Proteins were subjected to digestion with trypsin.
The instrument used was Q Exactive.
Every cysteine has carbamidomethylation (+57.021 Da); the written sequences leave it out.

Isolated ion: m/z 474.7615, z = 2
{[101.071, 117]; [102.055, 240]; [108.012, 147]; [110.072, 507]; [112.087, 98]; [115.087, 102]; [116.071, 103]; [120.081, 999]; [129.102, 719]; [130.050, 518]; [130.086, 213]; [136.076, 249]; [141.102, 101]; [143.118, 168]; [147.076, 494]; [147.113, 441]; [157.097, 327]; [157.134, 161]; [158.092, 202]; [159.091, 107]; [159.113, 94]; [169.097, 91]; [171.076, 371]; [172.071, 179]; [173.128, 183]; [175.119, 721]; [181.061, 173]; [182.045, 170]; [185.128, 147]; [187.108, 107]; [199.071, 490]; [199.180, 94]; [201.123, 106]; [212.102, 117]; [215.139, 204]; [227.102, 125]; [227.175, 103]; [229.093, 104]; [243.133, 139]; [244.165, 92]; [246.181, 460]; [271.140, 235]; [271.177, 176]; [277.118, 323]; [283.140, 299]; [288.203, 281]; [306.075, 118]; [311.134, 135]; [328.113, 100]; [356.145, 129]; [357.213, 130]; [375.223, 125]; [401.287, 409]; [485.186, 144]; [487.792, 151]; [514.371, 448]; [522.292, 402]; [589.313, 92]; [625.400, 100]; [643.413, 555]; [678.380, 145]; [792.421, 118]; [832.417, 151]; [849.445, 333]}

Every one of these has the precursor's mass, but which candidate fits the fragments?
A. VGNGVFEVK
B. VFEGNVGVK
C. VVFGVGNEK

Answer A: VGNGVFEVK.

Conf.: very strong
Explained peaks: 147.113 [y1 +K], 246.181 [y2 +V], 375.223 [y3 +E], 522.292 [y4 +F], 678.380 [y6 +GV], 792.421 [y7 +N], 849.445 [y8 +G], 157.097 [b2 +VG], 271.140 [b3 +N], 130.086 [y1-NH3], 357.213 [y3-H2O], 832.417 [y8-NH3], 311.134 [b4-NH3], 129.102 [a2], 229.093 [internal GNG], 102.055 [imm E], 120.081 [imm F]